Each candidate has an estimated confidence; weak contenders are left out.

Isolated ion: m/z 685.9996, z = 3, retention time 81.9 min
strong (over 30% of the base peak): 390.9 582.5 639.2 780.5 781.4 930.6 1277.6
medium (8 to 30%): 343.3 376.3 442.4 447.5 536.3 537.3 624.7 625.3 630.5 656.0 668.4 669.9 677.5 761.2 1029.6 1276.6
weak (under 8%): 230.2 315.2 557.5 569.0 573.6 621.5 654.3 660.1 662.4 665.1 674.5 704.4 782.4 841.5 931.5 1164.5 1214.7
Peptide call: YNFHGTAEQDLPFC[Carbamidomethyl]K[TMT6plex] (prob. 75%)
Fragment ions: y1 (376.3), y4 2+ (390.9), y5 2+ (447.5), y2 (536.3), y2 13C (537.3), y7 2+ (569.0), b10 2+ (582.5), y8-H2O 2+ or y8-NH3 2+ (624.7), b11 2+ (639.2), y9-H2O 2+ (660.1), b13 2+ (761.2), y4 (780.5), y4 13C (781.4), b11 (1276.6)

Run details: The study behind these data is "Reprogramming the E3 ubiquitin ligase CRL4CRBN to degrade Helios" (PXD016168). Sample from Homo sapiens. Recorded for this sample: run type: fraction series; strain: Jurkat; material: cells; health: T-cell acute lymphoblastic leukemia cell line; time: 4 hours; tmt channels: vehicle (DMSO) x3, ALV1 1 µM, ALV2 1 µM; fraction: 9. Proteolysis: trypsin. The spectra come from Orbitrap Fusion Lumos, and fragmentation was by CID. Low-resolution MS/MS; allow 0.5 m/z on fragment masses.